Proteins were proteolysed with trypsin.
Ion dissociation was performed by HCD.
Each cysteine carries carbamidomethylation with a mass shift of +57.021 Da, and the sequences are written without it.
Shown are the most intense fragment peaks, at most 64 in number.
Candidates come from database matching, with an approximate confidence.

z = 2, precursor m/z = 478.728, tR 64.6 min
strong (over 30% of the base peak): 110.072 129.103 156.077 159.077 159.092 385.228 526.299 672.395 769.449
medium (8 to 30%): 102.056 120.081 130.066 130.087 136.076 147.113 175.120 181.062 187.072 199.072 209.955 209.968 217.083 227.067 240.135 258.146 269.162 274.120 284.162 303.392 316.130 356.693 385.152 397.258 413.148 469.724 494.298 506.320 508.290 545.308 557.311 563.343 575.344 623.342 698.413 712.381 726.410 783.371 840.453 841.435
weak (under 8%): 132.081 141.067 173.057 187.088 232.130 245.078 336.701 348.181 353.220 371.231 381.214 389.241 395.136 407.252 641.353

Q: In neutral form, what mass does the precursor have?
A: 955.441 Da, obtained as 2 × (m/z − 1.00728).

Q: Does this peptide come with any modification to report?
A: No, none.

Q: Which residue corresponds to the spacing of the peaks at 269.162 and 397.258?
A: Gap of 128.096 observed, consistent with residue mass 128.095 for lysine (K).

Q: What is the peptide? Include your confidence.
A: EDWEKIH [almost certain, 99%]

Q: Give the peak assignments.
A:
156.077  y1
269.162  y2
397.258  y3
526.299  y4
712.381  y5
356.693  y5++
245.078  b2
508.290  y4-H2O
348.181  y5-NH3++
227.067  b2-H2O
413.148  b3-H2O
783.371  b6-H2O
102.056  a1
217.083  a2
469.724  prec-H2O++
353.220  EKI-H2O internal
371.231  EKI internal
557.311  WEKI internal
110.072  immonium H
159.092  immonium W

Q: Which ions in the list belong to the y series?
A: y1, y2, y3, y4 and y5.

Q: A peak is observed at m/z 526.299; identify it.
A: m/z 526.299 corresponds to y4, i.e. the last 4 residues (EKIH), charge 1+.

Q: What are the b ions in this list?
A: b2.